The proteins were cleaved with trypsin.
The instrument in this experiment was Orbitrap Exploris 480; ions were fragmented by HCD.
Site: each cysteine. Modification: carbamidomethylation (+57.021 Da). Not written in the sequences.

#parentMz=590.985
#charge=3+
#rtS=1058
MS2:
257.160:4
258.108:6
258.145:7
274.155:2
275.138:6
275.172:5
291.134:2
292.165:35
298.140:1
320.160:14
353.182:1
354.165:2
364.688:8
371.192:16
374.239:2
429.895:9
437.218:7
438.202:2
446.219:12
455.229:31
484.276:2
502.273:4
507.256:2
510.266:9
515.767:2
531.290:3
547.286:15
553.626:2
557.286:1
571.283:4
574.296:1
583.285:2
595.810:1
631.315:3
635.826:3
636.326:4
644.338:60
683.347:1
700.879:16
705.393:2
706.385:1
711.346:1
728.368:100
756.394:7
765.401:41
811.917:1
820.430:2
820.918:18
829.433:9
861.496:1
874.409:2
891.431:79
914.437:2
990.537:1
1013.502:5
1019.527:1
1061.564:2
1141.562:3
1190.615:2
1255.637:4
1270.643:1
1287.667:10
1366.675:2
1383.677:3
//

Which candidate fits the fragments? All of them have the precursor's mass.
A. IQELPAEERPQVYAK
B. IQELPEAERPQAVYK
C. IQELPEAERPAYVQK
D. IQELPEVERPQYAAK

Choice C (IQELPEAERPAYVQK).

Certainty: 0.99
Explained peaks: 257.160 = y2-H2O, 258.145 = y2-NH3, 275.172 = y2, 298.140 = internal-PEA, 353.182 = b3-H2O, 354.165 = b3-NH3, 371.192 = b3, 374.239 = y3, 484.276 = b4, 531.290 = y9++, 583.285 = internal-PEAER, 595.810 = y10++, 635.826 = y11-NH3++, 636.326 = y11-NH3++ iso1, 644.338 = y11++, 700.879 = y12++, 705.393 = y6, 756.394 = y13-H2O++, 765.401 = y13++, 820.430 = y14-H2O++, 820.918 = y14-NH3++, 829.433 = y14++, 861.496 = y7, 990.537 = y8, 1061.564 = y9, 1190.615 = y10, 1270.643 = y11-NH3, 1287.667 = y11